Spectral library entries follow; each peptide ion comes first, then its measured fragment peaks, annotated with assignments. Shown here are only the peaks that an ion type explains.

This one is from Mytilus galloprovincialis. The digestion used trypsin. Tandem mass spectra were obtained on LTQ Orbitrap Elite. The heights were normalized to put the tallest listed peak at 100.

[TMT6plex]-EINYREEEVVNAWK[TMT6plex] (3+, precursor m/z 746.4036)
102.055=12 [imm(E)],230.171=100 [whole tag],331.219=10 [a1],
359.214=25 [b1],376.277=65 [y1],562.356=43 [y2],
586.343=29 [b3],633.393=26 [y3],846.505=34 [y5],
888.478=21 [b5-17],945.570=11 [y6],1017.521=29 [b6-17],
1146.561=25 [b7-17],1264.636=12 [a8],1275.608=28 [b8-17],
1292.638=15 [b8],1332.704=12 [y9],1374.668=11 [b9-17],
1391.702=24 [b9],1604.800=11 [b11],1647.857=29 [a12],
1675.836=17 [b12]
ID confidence: 99%

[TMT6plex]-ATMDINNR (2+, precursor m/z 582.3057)
158.092=9 [y1-17],175.119=29 [y1],230.170=100 [whole tag],
272.136=7 [y2-17],273.213=7 [a1],301.208=12 [b1],
386.178=10 [y3-17],402.254=10 [b2],403.204=7 [y3],
516.290=40 [y4],533.295=8 [b3],631.319=6 [y5],
648.322=78 [b4],761.405=12 [b5],863.401=13 [y7],
875.446=7 [b6]
ID confidence: 99%

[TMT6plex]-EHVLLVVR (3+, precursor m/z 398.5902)
110.071=35 [imm(H)],158.093=7 [y1-17],171.149=5 [VV-28 internal],
175.119=29 [y1],185.165=10 [VL-28 internal],199.144=4 [VV internal],
199.180=10 [LL-28 internal],213.160=11 [VL internal],227.176=16 [LL internal],
230.170=24 [whole tag],257.161=18 [y2-17],274.188=8 [y2],
326.244=5 [VLL internal],331.218=18 [a1],356.230=3 [y3-17],
359.212=70 [b1],373.255=24 [y3],468.277=31 [a2],
486.340=48 [y4],496.272=100 [b2],567.347=3 [a3],
595.341=13 [b3],599.424=50 [y5],698.492=7 [y6],
708.427=2 [b4]
ID confidence: 99%

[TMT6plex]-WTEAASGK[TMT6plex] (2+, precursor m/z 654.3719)
230.170=100 [whole tag],376.275=12 [y1],388.254=11 [a1],
416.250=16 [b1],433.296=10 [y2],517.296=7 [b2],
520.328=17 [y3],591.366=16 [y4],618.344=6 [a3],
646.339=19 [b3],662.403=15 [y5],717.376=21 [b4],
788.413=14 [b5],791.448=15 [y6],875.447=9 [b6],
892.494=30 [y7],1307.740=16 [prec]
ID confidence: 99%

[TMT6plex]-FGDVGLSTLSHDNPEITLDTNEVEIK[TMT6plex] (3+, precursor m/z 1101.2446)
110.071=32 [imm(H)],230.171=100 [whole tag],376.276=61 [y1],
489.359=19 [y2],549.286=42 [b3],618.404=32 [y3],
648.358=10 [b4],705.379=37 [b5],717.472=12 [y4],
790.468=13 [a6],818.462=28 [b6],887.483=13 [b7-18],
905.494=35 [b7],988.531=14 [b8-18],1006.541=43 [b8],
1061.607=23 [y7],1119.625=34 [b9],1176.626=19 [y8],
1188.648=28 [b10-18],1206.661=45 [b10],1289.710=19 [y9],
1390.773=26 [y10],1458.748=13 [b12],1729.930=25 [y13]
ID confidence: 99%